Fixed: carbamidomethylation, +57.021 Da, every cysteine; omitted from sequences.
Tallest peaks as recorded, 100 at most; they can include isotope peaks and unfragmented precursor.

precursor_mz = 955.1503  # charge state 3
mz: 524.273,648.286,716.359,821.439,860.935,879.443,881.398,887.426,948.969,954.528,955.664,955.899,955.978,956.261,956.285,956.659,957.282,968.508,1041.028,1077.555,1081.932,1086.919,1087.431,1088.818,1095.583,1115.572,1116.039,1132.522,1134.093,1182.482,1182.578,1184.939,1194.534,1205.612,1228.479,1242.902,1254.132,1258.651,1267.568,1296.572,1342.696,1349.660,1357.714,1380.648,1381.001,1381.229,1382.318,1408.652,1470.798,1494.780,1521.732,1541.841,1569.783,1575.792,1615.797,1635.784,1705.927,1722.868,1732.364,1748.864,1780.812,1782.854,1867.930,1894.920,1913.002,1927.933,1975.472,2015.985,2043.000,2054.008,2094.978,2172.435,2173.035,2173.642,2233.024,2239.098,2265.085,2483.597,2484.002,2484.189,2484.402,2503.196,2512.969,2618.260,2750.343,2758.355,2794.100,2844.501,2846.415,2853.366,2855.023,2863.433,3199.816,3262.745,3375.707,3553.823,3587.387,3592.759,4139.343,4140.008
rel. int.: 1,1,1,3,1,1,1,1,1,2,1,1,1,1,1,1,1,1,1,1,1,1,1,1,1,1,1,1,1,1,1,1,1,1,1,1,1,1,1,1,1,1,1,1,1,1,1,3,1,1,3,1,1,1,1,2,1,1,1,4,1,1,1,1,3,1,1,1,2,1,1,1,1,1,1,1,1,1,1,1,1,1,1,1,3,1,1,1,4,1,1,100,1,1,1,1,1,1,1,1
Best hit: LPEEEHEFFHILNLFFPSIYDVK
P(correct): 90%
Next best: none
Mods: none | Molecular formula: C139H195N29O37 | Explained intensity: 75% | Protein's organism: Mus musculus | Stretches of unproven order: P2-F9, P17-I19, Y20-D21, V22-K23
Explained peaks: 524.273 y4, 648.286 b10 2+, 821.439 y7, 968.508 y8, 1115.572 y9, 1342.696 y11, 1380.648 a11, 1408.652 b11, 1521.732 b12, 1635.784 b13, 1705.927 y14, 1748.864 b14, 2043.000 b16, 2618.260 b21, 2750.343 y22, 2863.433 parent

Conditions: The sample under study is from Mus musculus. Recorded for this sample: treatment: proximity-dependent biotinylation of Lima1 interactors; extract: anti-biotin antibody enrichment of biotinylated peptides. Cleavage enzyme: trypsin. The measurements were made on timsTOF Pro. Multiply charged fragments may be listed at their singly charged m/z, since the data were charge-deconvoluted.